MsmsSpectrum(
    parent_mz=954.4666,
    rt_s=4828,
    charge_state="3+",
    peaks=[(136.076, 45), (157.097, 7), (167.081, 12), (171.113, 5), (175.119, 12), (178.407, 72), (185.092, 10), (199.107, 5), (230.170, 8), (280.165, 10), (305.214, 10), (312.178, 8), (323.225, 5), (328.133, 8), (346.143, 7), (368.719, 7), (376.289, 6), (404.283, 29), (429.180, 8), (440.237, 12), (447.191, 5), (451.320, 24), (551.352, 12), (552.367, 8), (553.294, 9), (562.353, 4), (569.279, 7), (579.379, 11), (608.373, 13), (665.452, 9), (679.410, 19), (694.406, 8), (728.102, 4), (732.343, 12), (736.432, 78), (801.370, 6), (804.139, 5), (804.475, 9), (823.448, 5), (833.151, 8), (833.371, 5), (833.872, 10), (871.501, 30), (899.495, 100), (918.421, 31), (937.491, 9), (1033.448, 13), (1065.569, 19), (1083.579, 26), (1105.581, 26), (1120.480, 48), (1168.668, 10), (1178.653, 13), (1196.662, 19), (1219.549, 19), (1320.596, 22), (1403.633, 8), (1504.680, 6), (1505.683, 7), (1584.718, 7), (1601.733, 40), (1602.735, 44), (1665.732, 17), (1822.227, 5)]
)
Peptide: (tmtpro)-VFGAGYPSLPTM(ox)TVSDWYEQHR [high, 99%]
Formula: C124[13C]7H190N30[15N]2O38S
Theoretical neutral mass: 2860.3815 Da
Mass error: -1.2 ppm
Share of listed intensity explained: 76%
Protein match: Immunoglobulin-binding protein 1 (IGBP1, P78318)
Protein's organism: Homo sapiens
Observed mass: 2860.378 Da
Stretches of unproven order: P7-S8, P10-M12
Peak assignments:
136.076 imm. Y
157.097 internal PS-CO
167.081 internal PS-H2O
171.113 internal PT-CO
175.119 y1
185.092 internal PS
199.107 internal PT
305.214 tag ion
312.178 y2
328.133 internal PTM(ox)-H2O
346.143 internal PTM(ox)
376.289 a1
404.283 b1
440.237 y3
447.191 internal PTM(ox)T
551.352 b2
569.279 y4
608.373 b3
679.410 b4
732.343 y5
736.432 b5
801.370 y13-CH4SO++
833.371 y13++
833.872 y13++ isotope
871.501 a6
899.495 b6
918.421 y6
1033.448 y7
1065.569 b8-H2O
1083.579 b8
1120.480 y8
1168.668 a9
1178.653 b9-H2O
1196.662 b9
1219.549 y9
1320.596 y10
1403.633 y11-CH4SO
1504.680 y12-CH4SO
1505.683 y12-CH4SO isotope
1601.733 y13-CH4SO
1602.735 y13-CH4SO isotope
1665.732 y13

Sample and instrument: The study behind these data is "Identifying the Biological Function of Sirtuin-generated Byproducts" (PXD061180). This sample is of Homo sapiens origin. Conditions of this sample: strain: HCT116; material: cell lysate; extract: soluble fraction after 48-58 °C heat gradient; multiplexed treatments: water control, O-acetyl-ADP-ribose, ADP-ribose, nicotinamide, NAD, AMP (1 mM each). Protein cleavage by trypsin. Recorded with HCD fragmentation (instrument: Orbitrap Fusion Lumos).